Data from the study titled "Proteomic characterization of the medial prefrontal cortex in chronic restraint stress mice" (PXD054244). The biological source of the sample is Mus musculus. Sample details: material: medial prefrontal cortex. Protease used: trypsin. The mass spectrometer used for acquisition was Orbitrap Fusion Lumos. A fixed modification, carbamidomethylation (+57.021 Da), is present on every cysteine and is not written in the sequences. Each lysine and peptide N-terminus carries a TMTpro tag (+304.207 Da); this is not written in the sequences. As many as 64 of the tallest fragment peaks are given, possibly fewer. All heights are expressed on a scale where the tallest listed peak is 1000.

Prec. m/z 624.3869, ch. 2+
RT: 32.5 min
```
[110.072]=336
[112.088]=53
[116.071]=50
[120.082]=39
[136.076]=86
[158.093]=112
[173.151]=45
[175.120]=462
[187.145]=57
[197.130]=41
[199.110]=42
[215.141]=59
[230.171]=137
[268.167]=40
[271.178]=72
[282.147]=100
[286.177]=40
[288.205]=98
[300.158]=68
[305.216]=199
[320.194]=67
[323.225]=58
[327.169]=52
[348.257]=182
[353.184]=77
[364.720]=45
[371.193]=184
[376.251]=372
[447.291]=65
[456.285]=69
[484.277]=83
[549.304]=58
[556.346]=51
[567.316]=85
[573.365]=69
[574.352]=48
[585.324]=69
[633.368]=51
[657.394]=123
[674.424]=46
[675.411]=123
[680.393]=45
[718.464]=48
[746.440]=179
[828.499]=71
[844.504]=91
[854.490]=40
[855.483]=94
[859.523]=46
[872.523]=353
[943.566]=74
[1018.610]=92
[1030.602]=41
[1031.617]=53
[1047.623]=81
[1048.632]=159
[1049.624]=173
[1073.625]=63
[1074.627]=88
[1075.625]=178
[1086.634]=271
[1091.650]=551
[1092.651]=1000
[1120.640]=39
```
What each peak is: imm R-NH3 at 112.088; y(1)-NH3 at 158.093; y(1) at 175.120; int(TAL-H2O) at 268.167; y(2)-NH3 at 271.178; int(PTT-H2O) at 282.147; int(TAL) at 286.177; y(2) at 288.205; int(PTT) at 300.158; whole tag at 305.216; a(1) at 348.257; int(PTTA) at 371.193; b(1) at 376.251; int(PTTAL) at 484.277; b(3)-H2O at 556.346; y(5) at 573.365; b(3) at 574.352; int(PTTALT) at 585.324; b(4)-H2O at 657.394; y(6) at 674.424; b(4) at 675.411; b(5) at 746.440; y(8)-NH3 at 855.483; b(6) at 859.523; y(8) at 872.523
Match: APTTALTLR
Estimated confidence: secure, 99%
Formula: C49[13C]7H99N13[15N]2O16 | Calculated mass: 1246.7570 Da | Error: +1.8 ppm | Matched intensity: 41% | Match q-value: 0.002 | From protein: SH3 and multiple ankyrin repeat domains protein 2 (Shank2, Q80Z38) | Position in protein: 361-369 | Taxon: Mus musculus